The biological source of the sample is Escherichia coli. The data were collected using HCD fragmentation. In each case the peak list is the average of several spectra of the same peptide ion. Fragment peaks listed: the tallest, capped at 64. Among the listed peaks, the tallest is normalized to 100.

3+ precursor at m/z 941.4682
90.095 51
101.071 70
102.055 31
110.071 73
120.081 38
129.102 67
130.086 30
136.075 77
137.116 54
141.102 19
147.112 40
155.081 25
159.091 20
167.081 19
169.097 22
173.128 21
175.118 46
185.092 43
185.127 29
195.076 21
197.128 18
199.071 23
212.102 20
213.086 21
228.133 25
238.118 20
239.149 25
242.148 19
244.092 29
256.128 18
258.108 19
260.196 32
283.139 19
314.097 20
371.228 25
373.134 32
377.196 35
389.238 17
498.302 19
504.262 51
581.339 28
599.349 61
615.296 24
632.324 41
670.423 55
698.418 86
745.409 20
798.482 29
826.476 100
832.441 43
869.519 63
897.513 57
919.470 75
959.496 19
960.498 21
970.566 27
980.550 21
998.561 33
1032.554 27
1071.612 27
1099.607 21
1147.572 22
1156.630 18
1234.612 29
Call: VRELTVQATTGTN[+0.9840]SESDLSSIQDEIK
Estimated confidence: confident, 99%
Molecular formula: C116H196N32O49; Calculated monoisotopic mass: 2821.3829 Da; Cleavages seen: 19 of 25; From protein: Flagellin (fliC, P04949); Order not shown by the fragments: V1-L4, T12-E15
Ion assignments:
90.095 51 n/a
101.071 70 Imm-Q
102.055 31 Imm-E
110.071 73 n/a
120.081 38 b2-NH3^2+
129.102 67 y1-H2O
130.086 30 y1-NH3
136.075 77 n/a
137.116 54 n/a
141.102 19 n/a
147.112 40 y1
155.081 25 n/a
159.091 20 n/a
167.081 19 n/a
169.097 22 n/a
173.128 21 n/a
175.118 46 n/a
185.092 43 n/a
185.127 29 n/a
195.076 21 n/a
197.128 18 n/a
199.071 23 n/a
212.102 20 n/a
213.086 21 n/a
228.133 25 int VQ
238.118 20 n/a
239.149 25 b2-NH3
242.148 19 int IQ
244.092 29 int QD
256.128 18 n/a
258.108 19 n/a
260.196 32 y2
283.139 19 n/a
314.097 20 n/a
371.228 25 y3-H2O
373.134 32 int QDE
377.196 35 n/a
389.238 17 y3
498.302 19 b4
504.262 51 y4
581.339 28 b5-H2O
599.349 61 b5
615.296 24 y5-NH3
632.324 41 y5
670.423 55 a6
698.418 86 b6
745.409 20 y6
798.482 29 a7
826.476 100 b7
832.441 43 y7
869.519 63 a8
897.513 57 b8
919.470 75 y8
959.496 19 n/a
960.498 21 n/a
970.566 27 a9
980.550 21 b9-H2O
998.561 33 b9
1032.554 27 y9
1071.612 27 a10
1099.607 21 b10
1147.572 22 y10
1156.630 18 b11
1234.612 29 y11